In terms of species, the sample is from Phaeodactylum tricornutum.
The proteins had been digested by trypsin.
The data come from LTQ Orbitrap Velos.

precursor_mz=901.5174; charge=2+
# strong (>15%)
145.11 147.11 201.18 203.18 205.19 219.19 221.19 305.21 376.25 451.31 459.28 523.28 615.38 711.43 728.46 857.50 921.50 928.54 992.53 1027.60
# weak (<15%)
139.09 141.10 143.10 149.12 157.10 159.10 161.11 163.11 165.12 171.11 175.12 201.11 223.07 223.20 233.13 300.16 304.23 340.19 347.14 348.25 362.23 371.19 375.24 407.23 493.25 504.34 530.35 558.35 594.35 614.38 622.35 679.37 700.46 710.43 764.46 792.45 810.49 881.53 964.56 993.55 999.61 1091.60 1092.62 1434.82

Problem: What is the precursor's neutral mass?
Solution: By the relation M = (m/z − 1.00728) × 2, M is 1801.020 Da.

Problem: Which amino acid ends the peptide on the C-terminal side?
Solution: Lysine, K.

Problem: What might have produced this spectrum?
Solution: [+304.2054]-AM[+15.9949]VGLEAVPYK[+304.2054] (0.99)

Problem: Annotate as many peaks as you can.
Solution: 711.43: y3 | 376.25: b1 | 451.31: y1 | 928.54: b7-CH4SO | 857.50: b6-CH4SO | 459.28: b2-CH4SO | 305.21: intact tag | 523.28: b2 | 1027.60: b8-CH4SO | 615.38: b4-CH4SO | 992.53: b7 | 921.50: b6 | 728.46: b5-CH4SO | 679.37: b4 | 558.35: b3-CH4SO | 1091.60: b8 | 622.35: b3 | 792.45: b5 | 614.38: y2 | 993.55: y6-NH3 | 594.35: a3 | 810.49: y4 | 348.25: a1 | 300.16: GLE internal | 764.46: a5 | 371.19: GLEA internal | 881.53: y5

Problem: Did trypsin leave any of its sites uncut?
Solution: It has none.

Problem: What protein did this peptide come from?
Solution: Carbamoyl-phosphate synthase (glutamine-hydrolyzing) (PTTT1_LOCUS19455, A0A8J9TBH4), residues 1165 to 1175.